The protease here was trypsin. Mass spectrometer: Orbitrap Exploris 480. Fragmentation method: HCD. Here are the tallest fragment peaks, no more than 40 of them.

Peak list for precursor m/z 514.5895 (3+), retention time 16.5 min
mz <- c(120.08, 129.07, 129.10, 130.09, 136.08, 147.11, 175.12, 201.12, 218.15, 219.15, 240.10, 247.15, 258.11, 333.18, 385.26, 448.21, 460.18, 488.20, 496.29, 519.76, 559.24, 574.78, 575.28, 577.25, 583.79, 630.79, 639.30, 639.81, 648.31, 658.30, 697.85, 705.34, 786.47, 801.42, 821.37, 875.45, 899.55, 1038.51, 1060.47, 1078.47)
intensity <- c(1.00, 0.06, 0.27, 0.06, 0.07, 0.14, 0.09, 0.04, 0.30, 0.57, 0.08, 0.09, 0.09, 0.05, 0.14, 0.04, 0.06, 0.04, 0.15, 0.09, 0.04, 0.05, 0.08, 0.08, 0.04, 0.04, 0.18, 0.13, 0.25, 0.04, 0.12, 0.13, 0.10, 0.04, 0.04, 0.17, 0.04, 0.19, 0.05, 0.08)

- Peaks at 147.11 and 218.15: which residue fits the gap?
  A residue mass of 71.04, that of alanine (A), matches the observed gap of 71.04.

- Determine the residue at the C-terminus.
  Lysine, symbol K.

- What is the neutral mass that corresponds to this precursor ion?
  That works out to 1540.747 Da: (m/z − 1.00728) × 3.

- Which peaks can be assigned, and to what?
  y1 +K at 147.11; y2 +A at 218.15; y3 +D at 333.18; y4 +D at 448.21; y5 +E at 577.25; y6 +K at 705.34; y8 +GI at 875.45; y9 +Y at 1038.51; y9(2+) at 519.76; y10(2+) +Q at 583.79; y11(2+) +E at 648.31; y12(2+) +V at 697.85; b2 +FV at 247.15; y1-18 at 129.10; y1-17 at 130.09; y2-17 at 201.12; y5-18 at 559.24; y10-18(2+) at 574.78; y10-17(2+) at 575.28; a2 at 219.15; int. EQ-18 at 240.10; int. EQ at 258.11; int. KEDD at 488.20; imm(F) at 120.08; imm(Y) at 136.08

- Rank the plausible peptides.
  FVEQYGIKEDDAK
Confidence in the match: 0.99
Competing matches: nothing close

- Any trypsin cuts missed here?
  Yes: after K8 (1 in all).

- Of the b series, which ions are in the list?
  b2.